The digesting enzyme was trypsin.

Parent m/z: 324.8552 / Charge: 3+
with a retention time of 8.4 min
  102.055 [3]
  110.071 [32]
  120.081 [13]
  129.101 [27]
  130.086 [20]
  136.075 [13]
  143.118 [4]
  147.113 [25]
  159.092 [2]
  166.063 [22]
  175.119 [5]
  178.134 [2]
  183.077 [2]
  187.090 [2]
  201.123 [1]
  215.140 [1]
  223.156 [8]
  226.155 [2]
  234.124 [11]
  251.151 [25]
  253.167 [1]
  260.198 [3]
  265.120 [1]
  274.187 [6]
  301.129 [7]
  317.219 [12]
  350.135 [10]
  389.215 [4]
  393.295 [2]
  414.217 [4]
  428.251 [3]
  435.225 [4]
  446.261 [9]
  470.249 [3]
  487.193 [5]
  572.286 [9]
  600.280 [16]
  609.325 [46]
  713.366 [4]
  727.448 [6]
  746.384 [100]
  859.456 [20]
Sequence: IIHYEGLK (0.99)
Calculated monoisotopic mass: 971.5440 Da
Precursor error: -0.3 ppm
Matched intensity: 76%
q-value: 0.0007
Precursor neutral mass: 971.544 Da
Annotation: 102.055 immonium E; 110.071 immonium H; 129.101 y1-H2O; 130.086 y1-NH3; 136.075 immonium Y; 147.113 y1; 223.156 IH-CO internal; 251.151 IH internal; 260.198 y2; 301.129 HY internal; 317.219 y3; 350.135 YEG internal; 414.217 IHY internal; 428.251 y4-H2O; 446.261 y4; 487.193 HYEG internal; 609.325 y5; 713.366 b6; 746.384 y6; 859.456 y7